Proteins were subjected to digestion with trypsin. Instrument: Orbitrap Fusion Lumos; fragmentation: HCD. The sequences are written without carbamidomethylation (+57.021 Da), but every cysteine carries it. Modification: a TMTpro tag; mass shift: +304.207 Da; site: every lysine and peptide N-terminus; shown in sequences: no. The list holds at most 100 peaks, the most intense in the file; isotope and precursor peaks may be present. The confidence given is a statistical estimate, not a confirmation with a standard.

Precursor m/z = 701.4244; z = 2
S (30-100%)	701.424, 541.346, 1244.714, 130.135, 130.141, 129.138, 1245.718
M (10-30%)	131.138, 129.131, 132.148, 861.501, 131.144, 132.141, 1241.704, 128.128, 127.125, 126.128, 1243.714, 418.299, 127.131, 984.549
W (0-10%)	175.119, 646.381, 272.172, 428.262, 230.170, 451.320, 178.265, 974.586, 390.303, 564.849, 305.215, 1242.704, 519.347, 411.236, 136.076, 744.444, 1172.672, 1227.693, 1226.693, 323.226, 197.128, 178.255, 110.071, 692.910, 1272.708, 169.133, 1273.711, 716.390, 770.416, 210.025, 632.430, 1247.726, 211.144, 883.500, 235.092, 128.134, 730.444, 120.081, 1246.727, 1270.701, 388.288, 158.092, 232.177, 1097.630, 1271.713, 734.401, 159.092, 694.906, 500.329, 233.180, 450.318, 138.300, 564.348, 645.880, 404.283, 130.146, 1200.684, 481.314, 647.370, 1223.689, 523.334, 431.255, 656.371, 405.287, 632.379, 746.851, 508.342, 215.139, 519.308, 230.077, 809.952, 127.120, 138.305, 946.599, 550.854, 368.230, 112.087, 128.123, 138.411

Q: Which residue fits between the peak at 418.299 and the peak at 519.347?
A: They sit 101.048 apart, and that matches threonine (T) (residue mass 101.048).

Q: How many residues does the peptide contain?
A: Length: 10 residues.

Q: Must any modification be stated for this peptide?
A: No, none.

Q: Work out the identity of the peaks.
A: {"175.119": "y1 +R", "428.262": "y4 +PVG", "541.346": "y5 +L", "656.371": "y6 +D", "770.416": "y7 +N", "883.500": "y8 +I", "984.549": "y9 +T", "418.299": "b1 +I", "519.347": "b2 +T", "632.430": "b3 +I", "861.501": "b5 +ND", "974.586": "b6 +L", "158.092": "y1-NH3", "411.236": "y4-NH3", "390.303": "a1", "692.910": "precursor-NH3^2", "701.424": "precursor^2", "112.087": "imm(R-NH3)", "305.215": "intact tag", "126.128": "reporter ion", "127.120": "reporter ion", "127.125": "reporter ion", "127.131": "reporter ion", "128.123": "reporter ion", "128.128": "reporter ion", "128.134": "reporter ion", "129.131": "reporter ion", "129.138": "reporter ion", "130.135": "reporter ion", "130.141": "reporter ion", "130.146": "reporter ion", "131.138": "reporter ion", "131.144": "reporter ion", "132.141": "reporter ion", "132.148": "reporter ion"}

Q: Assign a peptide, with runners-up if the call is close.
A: ITINDLPVGR
Match probability: 95%

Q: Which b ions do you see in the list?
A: b1, b2, b3, b5 and b6.

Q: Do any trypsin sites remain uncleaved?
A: No site was missed.

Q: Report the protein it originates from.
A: Peroxiredoxin-1 (Prdx1, P35700), residues 142 to 151; number of other genes with the same peptide: 1.

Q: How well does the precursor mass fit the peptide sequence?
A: By calculation the m/z is 701.4229, which means an error of +2.2 ppm.